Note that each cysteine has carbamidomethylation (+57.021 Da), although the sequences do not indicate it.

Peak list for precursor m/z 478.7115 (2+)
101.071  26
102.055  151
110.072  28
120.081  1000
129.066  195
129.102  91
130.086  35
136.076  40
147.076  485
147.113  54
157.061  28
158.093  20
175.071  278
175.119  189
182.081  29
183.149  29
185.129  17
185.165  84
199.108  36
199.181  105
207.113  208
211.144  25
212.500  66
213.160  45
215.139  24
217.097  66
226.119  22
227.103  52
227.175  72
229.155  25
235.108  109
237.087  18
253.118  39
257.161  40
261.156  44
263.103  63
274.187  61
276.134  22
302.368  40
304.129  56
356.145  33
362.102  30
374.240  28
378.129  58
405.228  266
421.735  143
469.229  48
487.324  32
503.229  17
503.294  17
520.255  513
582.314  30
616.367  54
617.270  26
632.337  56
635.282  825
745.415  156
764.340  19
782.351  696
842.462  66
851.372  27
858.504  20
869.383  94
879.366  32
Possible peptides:
#1 SSFDDMVR 99%
Modifications: none
Chemical formula: C39H61N11O15S
Calculated mass: 955.4069 Da
Precursor error: +1.6 ppm
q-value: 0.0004
Protein match: NADH-quinone oxidoreductase subunit D (nuoD, Q5ZRU1)
Location: 387-394
Protein's organism: Legionella pneumophila
Fragment matches: immonium F (120.081), a2 (147.076), b2-18 (157.061), y1-17 (158.093), b2 (175.071), y1 (175.119), int SF-28 (207.113), int SF-18 (217.097), int SF (235.108), y2-17 (257.161), int FD (263.103), y2 (274.187), b3-18 (304.129), int DDM (362.102), int FDD (378.129), y3 (405.228), y4-17 (503.229), y4 (520.255), y5-18 (617.270), y5 (635.282), y6-18 (764.340), y6 (782.351), y7-18 (851.372), y7 (869.383)

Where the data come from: organism=Legionella pneumophila. Digest: trypsin. Instrument: Q Exactive (fragmentation by HCD).